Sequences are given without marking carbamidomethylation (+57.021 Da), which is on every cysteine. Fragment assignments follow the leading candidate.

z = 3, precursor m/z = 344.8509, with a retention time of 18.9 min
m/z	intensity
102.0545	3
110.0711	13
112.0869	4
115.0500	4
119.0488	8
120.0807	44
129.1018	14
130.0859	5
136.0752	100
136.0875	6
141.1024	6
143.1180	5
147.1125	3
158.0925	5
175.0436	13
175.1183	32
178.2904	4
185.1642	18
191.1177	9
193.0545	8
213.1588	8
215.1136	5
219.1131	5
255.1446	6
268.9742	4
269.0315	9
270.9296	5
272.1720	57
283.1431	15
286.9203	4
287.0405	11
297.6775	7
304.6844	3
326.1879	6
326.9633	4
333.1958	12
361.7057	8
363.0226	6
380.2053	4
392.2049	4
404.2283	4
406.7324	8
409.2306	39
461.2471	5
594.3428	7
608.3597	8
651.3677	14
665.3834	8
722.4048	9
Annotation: y1 175.12, y2 272.17, y3 409.23, y4 651.37, y4(2+) 326.19, y5 722.40, y5(2+) 361.71, y1-NH3 158.09, y2-NH3 255.14, y3-NH3 392.20, a2 283.14, int(FA-CO) 191.12, int(FA) 219.11, int(K(gg)H) 380.21, int(FAK(gg)) 461.25, imm H 110.07, imm R-NH3 112.09, imm F 120.08, imm Y 136.08
Top candidate: YFAK(gg)HPR 99%
Chemical formula: C48H69N15O11 | Calculated mass: 1031.5301 Da | Backbone bonds with an ion: 5 of 6 | Neutral mass: 1031.531 Da

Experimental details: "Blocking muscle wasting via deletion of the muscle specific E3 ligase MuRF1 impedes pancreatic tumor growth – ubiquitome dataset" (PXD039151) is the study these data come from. Sample source (organism): Mus musculus. Sample details: material: tibialis anterior muscle (pooled); extract: diGly (K-ε-GG) ubiquitin remnant peptide enrichment. Proteins were proteolysed with trypsin. Acquisition details: instrument Orbitrap Fusion Lumos, fragmentation HCD.